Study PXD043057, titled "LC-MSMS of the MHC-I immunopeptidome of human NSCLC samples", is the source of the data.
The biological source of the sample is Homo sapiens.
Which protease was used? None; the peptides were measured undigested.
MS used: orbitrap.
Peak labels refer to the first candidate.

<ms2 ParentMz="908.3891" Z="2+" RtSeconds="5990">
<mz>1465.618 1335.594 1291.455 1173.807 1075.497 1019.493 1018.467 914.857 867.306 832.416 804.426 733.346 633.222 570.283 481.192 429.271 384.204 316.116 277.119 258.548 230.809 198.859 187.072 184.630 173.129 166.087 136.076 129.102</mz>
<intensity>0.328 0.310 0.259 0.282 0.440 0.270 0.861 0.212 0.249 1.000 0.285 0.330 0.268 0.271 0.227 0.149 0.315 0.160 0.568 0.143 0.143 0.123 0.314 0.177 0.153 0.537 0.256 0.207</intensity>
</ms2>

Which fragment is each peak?
166.087 = y1 +F, 481.192 = y4 +EGE, 384.204 = b3 +FVH, 570.283 = b4 +W, 733.346 = b5 +Y, 832.416 = b6 +V, 1018.467 = b8 +GE, 1075.497 = b9 +G, 1335.594 = b11 +ME, 277.119 = y2-18, 187.072 = internal-GE, 316.116 = internal-EEG, 136.076 = Imm-Y

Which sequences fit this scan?
FVHWYVGEGMEEGEF
Certainty: 99%

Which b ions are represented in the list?
b3, b4, b5, b6, b8, b9 and b11.

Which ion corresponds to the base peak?
At m/z 832.416 the ion is b6, which denotes the first 6 residues (FVHWYV), charge 1+.